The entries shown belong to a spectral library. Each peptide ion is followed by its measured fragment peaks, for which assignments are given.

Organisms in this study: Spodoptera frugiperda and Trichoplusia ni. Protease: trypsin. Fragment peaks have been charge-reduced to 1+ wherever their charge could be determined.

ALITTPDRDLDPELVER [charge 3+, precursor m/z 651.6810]
147.113 <1>;
157.134 <21> (a_2+);
175.120 <5> (y_1+);
178.209 <2>;
185.092 <1>;
185.129 <16> (b_2+);
187.145 <2> (int. IT-CO);
197.129 <2> (int. IT-H2O);
199.181 <3> (int. LI-CO);
215.139 <3> (int. IT);
227.103 <1> (int. PE);
227.176 <1> (int. LI);
239.096 <2>;
253.191 <2>;
272.172 <2>;
298.211 <3> (b_3+);
309.119 <3>;
327.131 <2>;
340.188 <1> (int. PEL);
355.071 <2>;
356.070 <2>;
359.026 <8>;
430.088 <2>;
500.243 <2>;
516.313 <7> (y_4+);
539.213 <2>;
645.357 <2> (y_5+);
712.328 <10> (int. PDRDLD);
718.850 <2> (y_12-NH3++);
742.411 <69> (y_6+);
746.391 <2>;
747.397 <2>;
813.377 <7>;
857.438 <2> (y_7+);
859.482 <3>;
860.473 <3>;
870.406 <2>;
914.423 <25>;
958.538 <2>;
959.547 <2>;
1027.507 <15>;
1029.494 <2>;
1211.625 <4> (b_11+);
1241.656 <8> (y_10+);
1284.691 <3>;
1453.730 <41> (y_12+);
1510.746 <6>;
1554.779 <31> (y_13+);
1611.793 <9>;
1619.808 <5>;
1637.810 <5> (y_14-H2O+);
1655.826 <100> (y_14+);
1665.805 <1>;
1750.882 <4>;
1768.910 <62> (y_15+)
Assignment confidence: 0.99

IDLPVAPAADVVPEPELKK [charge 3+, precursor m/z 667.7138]
120.081 <2>;
129.102 <5> (y_1-H2O+);
136.075 <6>;
169.097 <2> (int. AP);
169.133 <8> (int. PV-CO);
171.113 <2> (int. VA);
178.212 <7>;
197.129 <9> (int. PV);
201.124 <8> (a_2+);
215.140 <2>;
221.084 <2>;
225.043 <5>;
227.102 <8> (int. PE);
229.119 <18> (b_2+);
239.095 <3>;
240.134 <4> (int. APA);
268.165 <12> (int. PVA);
271.141 <5>;
299.062 <3>;
326.171 <2> (int. DLP);
340.186 <5> (int. PEL);
341.019 <11>;
342.202 <5> (b_3+);
355.070 <21>;
355.161 <10> (int. PAAD);
359.029 <48>;
363.196 <2>;
429.088 <22>;
453.200 <2> (int. PEPE);
454.233 <9> (int. PAADV);
468.285 <2> (int. PELK);
553.304 <8>;
566.283 <2> (int. PEPEL);
604.308 <2>;
609.363 <2> (b_6+);
614.389 <23> (y_5+);
622.324 <9>;
662.323 <2>;
694.378 <2> (int. PEPELK);
721.385 <11>;
735.403 <3>;
788.415 <2>;
800.459 <14>;
801.467 <20>;
820.453 <4>;
822.471 <2> (y_7-H2O+);
834.471 <2>;
840.485 <100> (y_7+);
846.458 <2>;
847.460 <12>;
915.490 <3>;
939.553 <16> (y_8+);
960.549 <2>;
961.540 <2>;
1038.621 <3> (y_9+);
1062.587 <2> (b_11+);
1063.560 <2>;
1153.650 <7> (y_10+);
1224.692 <3> (y_11+);
1225.682 <5>;
1392.771 <35> (y_13+);
1463.814 <16> (y_14+);
1659.937 <18> (y_16+);
1681.397 <2>
Assignment confidence: 0.99

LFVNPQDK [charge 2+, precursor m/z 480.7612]
120.081 <37> (imm(F));
129.102 <3> (y_1-H2O+);
147.113 <2> (y_1+);
198.124 <1> (int. PQ-CO);
214.118 <4> (int. VN);
219.149 <10> (int. FV-CO);
226.119 <10> (int. PQ);
233.165 <69> (a_2+);
247.144 <4> (int. FV);
261.161 <37> (b_2+);
262.139 <5> (y_2+);
340.161 <2> (int. NPQ);
341.145 <15> (int. PQD);
359.157 <2>;
360.229 <2> (b_3+);
361.186 <3> (int. FVN);
366.176 <1>;
372.187 <1> (y_3-H2O+);
373.173 <4> (y_3-NH3+);
390.199 <5> (y_3+);
452.214 <5>;
455.191 <4> (int. NPQD);
469.240 <6> (y_4-H2O+);
470.229 <3> (y_4-NH3+);
476.239 <2>;
487.252 <100> (y_4+);
554.255 <1>;
583.283 <4> (y_5-H2O+);
584.272 <5> (y_5-NH3+);
601.295 <42> (y_5+);
612.267 <3>;
700.364 <83> (y_6+);
775.384 <1>;
847.434 <38> (y_7+);
1115.559 <5>
Assignment confidence: 0.99